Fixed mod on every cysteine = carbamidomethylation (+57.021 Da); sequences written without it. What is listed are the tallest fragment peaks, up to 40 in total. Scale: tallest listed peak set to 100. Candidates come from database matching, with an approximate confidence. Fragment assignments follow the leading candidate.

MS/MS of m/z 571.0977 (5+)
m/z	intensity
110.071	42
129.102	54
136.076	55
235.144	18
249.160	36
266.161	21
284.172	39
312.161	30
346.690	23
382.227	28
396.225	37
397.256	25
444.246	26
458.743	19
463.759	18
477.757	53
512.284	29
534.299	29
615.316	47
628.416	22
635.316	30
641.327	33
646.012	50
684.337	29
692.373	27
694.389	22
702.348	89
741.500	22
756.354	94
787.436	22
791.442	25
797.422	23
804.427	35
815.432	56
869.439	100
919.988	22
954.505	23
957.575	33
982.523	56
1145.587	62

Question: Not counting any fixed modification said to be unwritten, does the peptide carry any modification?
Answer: Yes, this peptide has cyclisation to pyroglutamate on the N-terminus.

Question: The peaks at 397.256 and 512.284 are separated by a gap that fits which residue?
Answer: With a residue mass of 115.027, aspartate (D) matches the gap of 115.028.

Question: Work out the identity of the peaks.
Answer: [(110.071, "imm H"), (129.102, "y(1)-H2O"), (136.076, "imm Y"), (266.161, "y(2)-H2O"), (284.172, "y(2)"), (312.161, "y(5)-H2O++"), (397.256, "y(3)"), (444.246, "internal IKDS"), (458.743, "b(8)++"), (512.284, "y(4)"), (615.316, "b(5)"), (641.327, "y(5)"), (646.012, "y(16)+++"), (684.337, "b(6)-H2O"), (692.373, "internal PSKIEH"), (702.348, "b(6)"), (756.354, "y(6)"), (787.436, "a(7)"), (797.422, "b(7)-H2O"), (804.427, "b(14)++"), (815.432, "b(7)"), (869.439, "y(7)"), (919.988, "y(15)++"), (982.523, "y(8)"), (1145.587, "y(9)")]

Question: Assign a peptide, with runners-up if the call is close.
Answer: (pyro)-EFIKDSLTPSKIEHVYILDEDLHK
Est. probability: 0.90
Alternative assignments: n/a

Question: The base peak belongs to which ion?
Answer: Identity of m/z 869.439: y(7) - the last 7 residues (LDEDLHK), charge 1+.